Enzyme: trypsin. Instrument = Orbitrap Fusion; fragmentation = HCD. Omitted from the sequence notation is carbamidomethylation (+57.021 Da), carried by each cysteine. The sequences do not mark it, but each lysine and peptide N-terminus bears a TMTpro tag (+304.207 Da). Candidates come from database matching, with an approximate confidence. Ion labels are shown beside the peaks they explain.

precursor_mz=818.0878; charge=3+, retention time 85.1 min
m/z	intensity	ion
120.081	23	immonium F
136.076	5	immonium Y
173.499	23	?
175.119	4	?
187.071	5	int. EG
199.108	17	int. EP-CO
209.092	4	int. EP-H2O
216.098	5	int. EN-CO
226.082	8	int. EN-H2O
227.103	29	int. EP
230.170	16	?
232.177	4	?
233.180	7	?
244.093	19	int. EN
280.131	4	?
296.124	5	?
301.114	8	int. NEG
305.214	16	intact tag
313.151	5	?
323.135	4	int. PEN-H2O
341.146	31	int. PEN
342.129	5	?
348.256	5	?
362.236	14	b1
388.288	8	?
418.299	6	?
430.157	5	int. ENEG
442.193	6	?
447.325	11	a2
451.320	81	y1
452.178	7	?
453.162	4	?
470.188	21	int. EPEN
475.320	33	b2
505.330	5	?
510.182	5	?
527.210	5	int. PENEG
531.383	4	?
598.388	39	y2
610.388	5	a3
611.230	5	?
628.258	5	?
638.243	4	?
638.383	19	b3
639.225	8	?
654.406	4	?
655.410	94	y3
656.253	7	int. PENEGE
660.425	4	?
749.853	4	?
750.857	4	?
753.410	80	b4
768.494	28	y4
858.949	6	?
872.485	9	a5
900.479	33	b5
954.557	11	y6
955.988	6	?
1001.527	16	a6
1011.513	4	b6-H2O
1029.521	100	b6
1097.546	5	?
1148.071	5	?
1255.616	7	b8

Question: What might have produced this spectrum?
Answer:
* GLYDFEPENEGELGFK - 0.99

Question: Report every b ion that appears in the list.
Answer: b1, b2, b3, b4, b5, b6 and b8.

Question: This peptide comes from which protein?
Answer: Endophilin-A3 (Sh3gl3, O35180), residues 292 to 307.

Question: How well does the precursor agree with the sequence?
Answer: The calculated value is m/z 818.0891, and the resulting error is -1.6 ppm.

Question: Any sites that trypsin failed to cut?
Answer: No.